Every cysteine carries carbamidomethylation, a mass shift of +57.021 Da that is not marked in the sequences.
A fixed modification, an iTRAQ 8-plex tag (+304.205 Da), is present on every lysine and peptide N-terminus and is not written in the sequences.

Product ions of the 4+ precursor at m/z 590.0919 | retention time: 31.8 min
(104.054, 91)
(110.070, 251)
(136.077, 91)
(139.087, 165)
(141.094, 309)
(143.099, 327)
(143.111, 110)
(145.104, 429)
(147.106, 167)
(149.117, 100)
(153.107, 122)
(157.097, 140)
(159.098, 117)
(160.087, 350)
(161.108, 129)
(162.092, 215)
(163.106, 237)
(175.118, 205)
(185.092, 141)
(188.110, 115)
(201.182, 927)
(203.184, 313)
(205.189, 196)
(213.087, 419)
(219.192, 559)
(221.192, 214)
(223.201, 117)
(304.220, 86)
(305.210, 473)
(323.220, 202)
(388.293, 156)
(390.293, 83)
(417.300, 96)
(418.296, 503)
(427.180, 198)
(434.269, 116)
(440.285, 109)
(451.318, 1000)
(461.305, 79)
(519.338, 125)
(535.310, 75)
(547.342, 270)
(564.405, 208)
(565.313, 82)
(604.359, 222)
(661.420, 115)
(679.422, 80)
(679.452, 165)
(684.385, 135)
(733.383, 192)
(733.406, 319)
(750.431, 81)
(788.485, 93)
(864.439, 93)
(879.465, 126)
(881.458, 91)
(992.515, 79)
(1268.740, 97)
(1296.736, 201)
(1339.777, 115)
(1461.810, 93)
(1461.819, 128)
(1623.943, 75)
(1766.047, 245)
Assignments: y1 (451.318) | y2 (564.405) | y3 (679.422) | b1 (418.296) | b2 (547.342) | b3 (604.359) | b4 (733.406) | b5 (864.439) | b6 (1296.736) | b7^2 (684.385) | y3-18 (661.420) | a2 (519.338) | a6 (1268.740) | int PDVD (427.180) | imm M (104.054) | intact tag (305.210)
Rank 1: IEGEMKAPDVDIK
Match probability: 99%
PTMs: only the fixed ones
Formula: C83[13C]21H177N24[15N]3O31S
Monoisotopic mass: 2356.3440 Da
Precursor mass error: -2.3 ppm
Share of listed intensity explained: 31%
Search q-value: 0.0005

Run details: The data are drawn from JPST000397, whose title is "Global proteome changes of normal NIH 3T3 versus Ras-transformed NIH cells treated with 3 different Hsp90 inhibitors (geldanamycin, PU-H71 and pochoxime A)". Taxon: Mus musculus. Conditions of this sample: material: cultured fibroblast cells; time: 24 h treatment; medium: DMEM with 10% fetal bovine serum; mixed in run: normal NIH-3T3 and Ras-transformed NIH-3T3 cells treated with vehicle (DMSO), geldanamycin, PU-H71 or pochoxime A. Protein cleavage by trypsin. Spectra were acquired on TripleTOF 5600.